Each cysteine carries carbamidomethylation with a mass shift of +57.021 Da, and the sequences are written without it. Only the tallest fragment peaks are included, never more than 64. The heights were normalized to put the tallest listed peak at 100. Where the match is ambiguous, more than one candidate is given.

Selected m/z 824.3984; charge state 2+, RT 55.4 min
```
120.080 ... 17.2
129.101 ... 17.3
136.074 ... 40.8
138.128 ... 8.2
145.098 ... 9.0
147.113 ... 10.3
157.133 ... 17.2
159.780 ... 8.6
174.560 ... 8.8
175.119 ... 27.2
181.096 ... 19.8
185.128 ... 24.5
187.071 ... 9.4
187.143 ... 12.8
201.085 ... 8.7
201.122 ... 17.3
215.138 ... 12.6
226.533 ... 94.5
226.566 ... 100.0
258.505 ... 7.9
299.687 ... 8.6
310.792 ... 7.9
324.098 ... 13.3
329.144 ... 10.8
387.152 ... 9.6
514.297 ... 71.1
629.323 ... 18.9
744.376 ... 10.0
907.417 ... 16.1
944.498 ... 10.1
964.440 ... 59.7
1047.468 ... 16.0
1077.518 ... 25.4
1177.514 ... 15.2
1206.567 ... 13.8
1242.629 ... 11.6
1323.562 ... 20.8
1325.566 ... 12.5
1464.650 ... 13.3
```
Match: IAAGEELGYDDPEIR, 99%
Modified residues: none; Molecular formula: C71H110N18O27; Calculated monoisotopic mass: 1646.7788 Da; Precursor error: +2.1 ppm; Intensity explained: 40%; Bond coverage: 8 of 14; Residues whose order the peaks leave open: I1-A2, A3-E5, Y9-D10, P12-I14
Assignments:
136.074 → imm(Y)
157.133 → a2
175.119 → y1
185.128 → b2
329.144 → int(AAGE)
387.152 → int(AGEE)
514.297 → y4
629.323 → y5
907.417 → y7
964.440 → y8
1077.518 → y9
1206.567 → y10

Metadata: Proteins run on SDS-PAGE (short or long migration), excised from a single band, with or without cysteine reduction/alkylation, trypsin digestion; Orbitrap Exploris 480 data-dependent acquisition. Recorded for this sample: material: tomb wall material. The proteins underwent trypsin digestion. Analysis was carried out on Orbitrap Exploris 480.